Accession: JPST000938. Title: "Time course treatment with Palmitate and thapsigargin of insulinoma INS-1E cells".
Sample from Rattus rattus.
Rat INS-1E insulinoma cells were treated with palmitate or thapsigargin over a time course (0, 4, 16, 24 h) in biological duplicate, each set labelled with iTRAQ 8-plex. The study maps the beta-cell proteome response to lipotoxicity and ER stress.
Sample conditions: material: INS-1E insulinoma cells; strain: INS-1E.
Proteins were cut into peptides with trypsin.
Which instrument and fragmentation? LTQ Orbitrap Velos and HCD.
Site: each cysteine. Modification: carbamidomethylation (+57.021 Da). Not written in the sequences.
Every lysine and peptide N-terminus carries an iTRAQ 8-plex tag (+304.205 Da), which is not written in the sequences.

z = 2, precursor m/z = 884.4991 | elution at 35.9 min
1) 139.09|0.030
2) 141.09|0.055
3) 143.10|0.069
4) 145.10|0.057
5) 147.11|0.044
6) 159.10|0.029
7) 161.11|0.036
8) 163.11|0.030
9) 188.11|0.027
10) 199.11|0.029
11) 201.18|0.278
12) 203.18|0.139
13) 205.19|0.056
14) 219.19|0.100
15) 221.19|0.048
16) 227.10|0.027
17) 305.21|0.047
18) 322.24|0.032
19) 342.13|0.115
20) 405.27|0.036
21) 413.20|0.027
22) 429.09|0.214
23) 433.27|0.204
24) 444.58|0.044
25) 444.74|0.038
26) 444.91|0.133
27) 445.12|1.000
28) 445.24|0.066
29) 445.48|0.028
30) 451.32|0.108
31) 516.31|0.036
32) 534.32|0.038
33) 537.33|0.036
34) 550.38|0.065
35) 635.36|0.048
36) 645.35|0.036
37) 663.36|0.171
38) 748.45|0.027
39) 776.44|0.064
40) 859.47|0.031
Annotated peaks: 451.32 -> y1+ +K, 550.38 -> y2+ +V, 433.27 -> b1+ +Q, 534.32 -> b2+ +T, 663.36 -> b3+ +E, 776.44 -> b4+ +L, 516.31 -> b2-H2O+, 645.35 -> b3-H2O+, 859.47 -> b5-H2O+, 405.27 -> a1+, 635.36 -> a3+, 748.45 -> a4+, 342.13 -> int(PED), 305.21 -> intact tag
Rank 1: QTELTPEDVK
Match probability: 0.99
Modifications: only the fixed ones | Calculated mass: 1766.9876 Da | Error: -2.2 ppm | Intensity explained: 28% | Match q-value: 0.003 | Order not shown by the fragments: T5-D8